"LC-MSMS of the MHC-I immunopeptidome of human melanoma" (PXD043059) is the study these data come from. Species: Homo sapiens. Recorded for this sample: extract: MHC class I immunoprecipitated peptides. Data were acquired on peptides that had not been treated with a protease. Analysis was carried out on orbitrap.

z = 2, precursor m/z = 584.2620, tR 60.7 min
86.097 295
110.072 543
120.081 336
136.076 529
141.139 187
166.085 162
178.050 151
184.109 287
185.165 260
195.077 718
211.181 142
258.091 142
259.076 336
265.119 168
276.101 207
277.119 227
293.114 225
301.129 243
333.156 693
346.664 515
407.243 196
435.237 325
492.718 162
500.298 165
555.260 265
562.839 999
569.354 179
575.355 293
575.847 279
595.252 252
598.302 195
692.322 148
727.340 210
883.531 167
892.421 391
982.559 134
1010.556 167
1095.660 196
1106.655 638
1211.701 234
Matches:
1. QM[Oxidation]PTVHYEF, probability 90%
Modified residues: oxidation on M2
Calculated mass: 1166.5066 Da
Share of listed intensity explained: 41%
Cleavages seen: 3 of 8
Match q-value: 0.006
Protein match: Actin-like protein 6A (ACTL6A, O96019)
Species: Homo sapiens
Observed mass: 1166.509 Da
Peak assignments:
86.097 295 unknown
110.072 543 immonium H
120.081 336 immonium F
136.076 529 immonium Y
141.139 187 unknown
166.085 162 y1
178.050 151 unknown
184.109 287 unknown
185.165 260 unknown
195.077 718 unknown
211.181 142 unknown
258.091 142 b2-H2O
259.076 336 b2-NH3
265.119 168 unknown
276.101 207 b2
277.119 227 y2-H2O
293.114 225 unknown
301.129 243 unknown
333.156 693 unknown
346.664 515 b6-H2O++
407.243 196 unknown
435.237 325 int. PTVH
492.718 162 b8-H2O++
500.298 165 unknown
555.260 265 b5-H2O
562.839 999 unknown
569.354 179 unknown
575.355 293 unknown
575.847 279 unknown
595.252 252 y4
598.302 195 int. PTVHY
692.322 148 b6-H2O
727.340 210 int. PTVHYE
883.531 167 unknown
892.421 391 y7
982.559 134 unknown
1010.556 167 unknown
1095.660 196 unknown
1106.655 638 unknown
1211.701 234 unknown